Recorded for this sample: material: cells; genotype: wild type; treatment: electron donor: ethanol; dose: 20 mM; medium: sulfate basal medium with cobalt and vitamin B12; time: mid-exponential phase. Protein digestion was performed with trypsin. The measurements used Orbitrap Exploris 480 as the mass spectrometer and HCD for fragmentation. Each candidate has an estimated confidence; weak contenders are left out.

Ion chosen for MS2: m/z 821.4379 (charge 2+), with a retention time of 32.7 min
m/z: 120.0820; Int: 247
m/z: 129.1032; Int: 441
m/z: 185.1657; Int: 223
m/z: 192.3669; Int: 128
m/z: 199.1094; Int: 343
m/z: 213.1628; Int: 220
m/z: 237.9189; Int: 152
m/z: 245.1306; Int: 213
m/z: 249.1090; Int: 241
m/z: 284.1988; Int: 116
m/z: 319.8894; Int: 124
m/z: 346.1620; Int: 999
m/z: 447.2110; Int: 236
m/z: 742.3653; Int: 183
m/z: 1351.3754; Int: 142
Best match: VIALGTPEALTETPTE (confidence 90%)
Mods: none
Precursor error: +6.3 ppm
Share of listed intensity explained: 59%
Bond coverage: 5 of 15
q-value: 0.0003
Protein match: Large ribosomal subunit protein uL15 (rplO, A0A4P6HP19)
Precursor neutral mass: 1640.861 Da
Fragment matches:
249.11	y2
346.16	y3
447.21	y4
213.16	b2
284.20	b3
185.17	a2
199.11	int. TP